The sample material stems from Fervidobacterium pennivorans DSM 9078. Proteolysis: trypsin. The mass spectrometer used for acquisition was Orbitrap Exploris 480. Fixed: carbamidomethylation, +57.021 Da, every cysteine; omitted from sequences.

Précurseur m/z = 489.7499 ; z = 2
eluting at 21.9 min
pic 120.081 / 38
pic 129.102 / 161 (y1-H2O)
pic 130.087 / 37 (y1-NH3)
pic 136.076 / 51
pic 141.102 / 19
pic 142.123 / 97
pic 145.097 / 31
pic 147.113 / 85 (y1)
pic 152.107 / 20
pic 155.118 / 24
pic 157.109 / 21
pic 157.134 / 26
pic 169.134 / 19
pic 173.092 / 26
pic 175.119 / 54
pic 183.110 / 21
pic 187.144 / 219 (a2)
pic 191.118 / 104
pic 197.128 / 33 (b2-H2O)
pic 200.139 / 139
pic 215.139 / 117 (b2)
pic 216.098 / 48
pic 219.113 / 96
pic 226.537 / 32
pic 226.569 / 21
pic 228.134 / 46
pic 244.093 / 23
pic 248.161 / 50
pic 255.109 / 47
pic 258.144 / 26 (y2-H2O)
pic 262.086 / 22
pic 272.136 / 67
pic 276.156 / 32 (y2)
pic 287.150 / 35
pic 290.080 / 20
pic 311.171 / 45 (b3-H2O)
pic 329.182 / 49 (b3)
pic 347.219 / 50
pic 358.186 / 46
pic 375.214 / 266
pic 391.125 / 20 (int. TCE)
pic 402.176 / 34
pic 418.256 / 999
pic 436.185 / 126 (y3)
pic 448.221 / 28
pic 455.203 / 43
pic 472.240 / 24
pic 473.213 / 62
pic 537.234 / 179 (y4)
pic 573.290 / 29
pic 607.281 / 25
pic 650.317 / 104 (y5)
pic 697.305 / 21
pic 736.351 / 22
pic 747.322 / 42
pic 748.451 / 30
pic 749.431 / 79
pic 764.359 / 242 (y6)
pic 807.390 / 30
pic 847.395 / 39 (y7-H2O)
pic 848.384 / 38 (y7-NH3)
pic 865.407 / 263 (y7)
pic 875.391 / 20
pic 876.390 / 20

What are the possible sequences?
1. ITNLTCEK	99%

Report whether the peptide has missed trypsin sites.
It has none.

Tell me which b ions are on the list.
b2 and b3.

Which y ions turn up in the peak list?
y1, y2, y3, y4, y5, y6 and y7.